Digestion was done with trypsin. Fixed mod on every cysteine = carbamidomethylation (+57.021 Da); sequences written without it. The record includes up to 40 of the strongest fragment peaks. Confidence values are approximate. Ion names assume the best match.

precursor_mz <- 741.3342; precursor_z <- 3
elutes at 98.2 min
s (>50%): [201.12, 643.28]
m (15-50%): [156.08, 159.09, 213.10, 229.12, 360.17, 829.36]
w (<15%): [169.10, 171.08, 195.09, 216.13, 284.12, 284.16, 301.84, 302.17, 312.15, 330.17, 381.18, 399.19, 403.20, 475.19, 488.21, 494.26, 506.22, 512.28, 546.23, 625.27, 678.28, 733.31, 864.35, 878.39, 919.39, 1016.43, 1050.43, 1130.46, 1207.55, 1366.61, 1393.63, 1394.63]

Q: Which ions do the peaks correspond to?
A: 156.08 y(1), 213.10 y(2), 360.17 y(3), 475.19 y(4), 546.23 y(5), 643.28 y(6), 829.36 y(7), 1130.46 y(9), 229.12 b(2), 330.17 b(3), 1207.55 b(11), 1393.63 b(12), 195.09 y(2)-H2O, 625.27 y(6)-H2O, 312.15 b(3)-H2O, 399.19 b(4)-H2O, 201.12 a(2), 302.17 a(3), 169.10 int. PA, 216.13 int. SK, 284.12 int. PAD, 488.21 int. PADFG, 159.09 immonium W, 1394.63 b(12) isotope

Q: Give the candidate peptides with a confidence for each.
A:
1) DLTSLMTDSKDWWPADFGH (confidence 0.99)

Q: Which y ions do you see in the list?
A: y1, y2, y3, y4, y5, y6, y7 and y9.

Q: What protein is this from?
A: Catalase-peroxidase (katG, A0A8S8ZXI8), residues 62 to 80.